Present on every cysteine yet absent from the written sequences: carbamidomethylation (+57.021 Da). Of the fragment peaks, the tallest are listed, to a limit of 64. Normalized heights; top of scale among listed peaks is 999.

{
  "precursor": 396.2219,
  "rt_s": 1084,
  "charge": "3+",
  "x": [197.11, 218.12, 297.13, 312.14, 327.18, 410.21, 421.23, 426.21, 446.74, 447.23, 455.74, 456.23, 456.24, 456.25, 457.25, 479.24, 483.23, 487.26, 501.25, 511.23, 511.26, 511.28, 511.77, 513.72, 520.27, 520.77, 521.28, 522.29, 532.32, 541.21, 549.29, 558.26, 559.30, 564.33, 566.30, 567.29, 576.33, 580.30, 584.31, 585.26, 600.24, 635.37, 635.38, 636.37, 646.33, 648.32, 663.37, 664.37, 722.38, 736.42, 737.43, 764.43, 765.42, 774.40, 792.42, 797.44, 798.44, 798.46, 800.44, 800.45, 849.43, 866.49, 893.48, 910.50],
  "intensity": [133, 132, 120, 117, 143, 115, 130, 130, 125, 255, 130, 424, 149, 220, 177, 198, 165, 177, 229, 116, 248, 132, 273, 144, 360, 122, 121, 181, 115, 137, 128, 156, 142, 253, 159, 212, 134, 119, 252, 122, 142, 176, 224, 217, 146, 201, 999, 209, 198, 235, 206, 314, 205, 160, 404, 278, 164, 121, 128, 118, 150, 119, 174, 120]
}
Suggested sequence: FELGRPPAATK
Confidence in the match: 0.99
Theoretical neutral mass: 1185.6506 Da
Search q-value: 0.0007
Precursor neutral mass: 1185.644 Da
Residues whose order the peaks leave open: L3-G4, P7-K11
Assigned peaks:
487.26 y5
584.31 y6
910.50 y9
456.23 y9(2+)
520.27 y10(2+)
447.23 b4
797.44 y8 or b7
585.26 y6+i

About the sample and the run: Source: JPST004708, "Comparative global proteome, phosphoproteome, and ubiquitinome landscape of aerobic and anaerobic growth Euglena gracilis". Biological source: Euglena gracilis. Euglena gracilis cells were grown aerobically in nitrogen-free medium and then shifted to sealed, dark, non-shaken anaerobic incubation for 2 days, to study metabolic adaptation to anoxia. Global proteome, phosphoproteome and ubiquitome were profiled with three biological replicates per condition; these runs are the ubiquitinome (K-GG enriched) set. Conditions of this sample: strain: NIES-48; material: cells; treatment: anaerobic (sealed, dark, no shaking, 2 days); medium: nitrogen-free modified Cramer-Myers medium pH 3.5; extract: K-epsilon-GG ubiquitin remnant peptide enrichment; method: timsTOF HT, 60 min gradient, DDA. Protease for the digest: trypsin. Low-resolution MS/MS; allow 0.5 m/z on fragment masses.